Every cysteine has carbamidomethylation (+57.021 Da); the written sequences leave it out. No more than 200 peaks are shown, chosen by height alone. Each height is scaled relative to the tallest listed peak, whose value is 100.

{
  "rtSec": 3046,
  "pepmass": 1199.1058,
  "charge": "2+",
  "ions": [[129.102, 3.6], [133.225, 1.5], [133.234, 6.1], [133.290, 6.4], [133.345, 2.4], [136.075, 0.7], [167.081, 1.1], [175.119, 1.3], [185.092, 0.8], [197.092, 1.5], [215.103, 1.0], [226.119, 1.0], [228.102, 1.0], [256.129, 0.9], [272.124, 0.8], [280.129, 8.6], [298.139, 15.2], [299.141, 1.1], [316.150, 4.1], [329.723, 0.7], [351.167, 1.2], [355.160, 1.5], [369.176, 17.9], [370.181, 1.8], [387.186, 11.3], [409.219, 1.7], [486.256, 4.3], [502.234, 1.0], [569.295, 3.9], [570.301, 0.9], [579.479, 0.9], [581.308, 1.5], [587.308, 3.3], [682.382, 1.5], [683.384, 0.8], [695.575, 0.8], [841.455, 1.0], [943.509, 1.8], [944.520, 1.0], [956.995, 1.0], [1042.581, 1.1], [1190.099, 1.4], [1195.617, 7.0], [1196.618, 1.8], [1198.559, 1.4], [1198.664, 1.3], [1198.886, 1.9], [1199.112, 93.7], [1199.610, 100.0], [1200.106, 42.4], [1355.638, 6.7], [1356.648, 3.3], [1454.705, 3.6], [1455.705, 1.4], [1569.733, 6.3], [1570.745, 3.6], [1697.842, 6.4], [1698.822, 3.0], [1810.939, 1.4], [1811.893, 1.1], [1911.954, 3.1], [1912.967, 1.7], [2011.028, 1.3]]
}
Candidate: [Acetyl]-ATTAVTLKDVCPQEFIATYAR
ID confidence: almost certain, 99%
PTMs: acetylation on the N-terminus
Theoretical neutral mass: 2396.2046 Da
Share of listed intensity explained: 89%
Cleavages seen: 14 of 20
Source protein: Small ribosomal subunit protein eS19 (rps19, Q54X51)
Position in protein: 2-22
Organism: Dictyostelium discoideum
Residues the ladder does not order: A1-T2, P12-E14, F15-I16, A17-T18, Y19-A20
Peak annotations: 136.08 immonium Y, 175.12 y1, 197.09 b2-H2O, 215.10 b2, 226.12 PQ internal, 298.14 b3-H2O, 299.14 b3-H2O M+1, 316.15 b3, 355.16 PQE internal, 369.18 b4-H2O, 370.18 b4-H2O M+1, 387.19 b4, 409.22 y3, 486.26 b5, 569.30 b6-H2O, 570.30 b6-H2O M+1, 581.31 y5, 587.31 b6, 682.38 b7-H2O, 683.38 b7-H2O M+1, 841.46 y7, 943.51 b9, 944.52 b9 M+1, 1042.58 b10, 1190.10 precursor-H2O^2, 1195.62 y10, 1196.62 y10 M+1, 1199.11 precursor^2, 1199.61 precursor^2 M+1, 1200.11 precursor^2 M+2, 1355.64 y11, 1356.65 y11 M+1, 1454.71 y12, 1455.71 y12 M+1, 1569.73 y13, 1570.75 y13 M+1, 1697.84 y14, 1810.94 y15, 1911.95 y16, 1912.97 y16 M+1, 2011.03 y17

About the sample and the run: Source organism: Dictyostelium discoideum. O-fucosylated proteins of Dictyostelium discoideum slugs were captured by immunoprecipitation with anti-O-Ser-fucose antibodies. Wild-type AX3 was compared with a spy knockout lacking the O-fucosyltransferase, using three biological replicates with three technical replicates each. Sample conditions: strain: AX3; genotype: wild type; treatment: immunoprecipitation with anti-O-Ser-fucose antibody; extract: anti-FOS immunoprecipitate. Protease: trypsin. Instrument and fragmentation method: Q Exactive Plus, HCD.